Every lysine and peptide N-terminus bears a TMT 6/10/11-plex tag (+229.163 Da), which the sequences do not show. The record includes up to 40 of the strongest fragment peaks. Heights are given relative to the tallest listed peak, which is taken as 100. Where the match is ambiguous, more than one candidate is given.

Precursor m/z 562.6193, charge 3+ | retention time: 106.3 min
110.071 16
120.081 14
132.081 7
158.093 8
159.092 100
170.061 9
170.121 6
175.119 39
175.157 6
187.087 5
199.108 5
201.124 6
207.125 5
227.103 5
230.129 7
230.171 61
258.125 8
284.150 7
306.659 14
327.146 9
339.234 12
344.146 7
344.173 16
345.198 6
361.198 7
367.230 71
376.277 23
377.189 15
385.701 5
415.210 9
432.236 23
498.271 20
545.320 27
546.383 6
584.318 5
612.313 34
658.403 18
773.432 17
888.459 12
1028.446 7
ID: HMNWDDLLAWR (prob. 99%)
Calculated monoisotopic mass: 1684.8347 Da | Intensity explained: 80% | Bonds covered: 10 of 10 | Source protein: Ribosomal protein S6 kinase beta-2 (RPS6KB2, Q9UBS0) | Protein positions: 330-340
Peak labels: y1 (175.119), y2 (361.198), y3 (432.236), y4 (545.320), y5 (658.403), y6 (773.432), y7 (888.459), b1 (367.230), b2 (498.271), b3 (612.313), b3²⁺ (306.659), b6 (1028.446), y1-NH3 (158.093), y2-NH3 (344.173), y3-NH3 (415.210), a1 (339.234), a3 (584.318), int AW-CO (230.129), int AW (258.125), int DDL (344.146), imm H (110.071), imm W (159.092), cleaved tag (230.171)

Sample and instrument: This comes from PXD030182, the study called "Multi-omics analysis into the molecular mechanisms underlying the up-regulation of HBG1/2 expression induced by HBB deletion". The sample was obtained from Homo sapiens. Experimental condition: strain: HUDEP2; material: cells; mixed conditions: wild type and HBB knockout. Digestion enzyme: trypsin. Mass spectrometer LTQ Orbitrap, fragmentation HCD.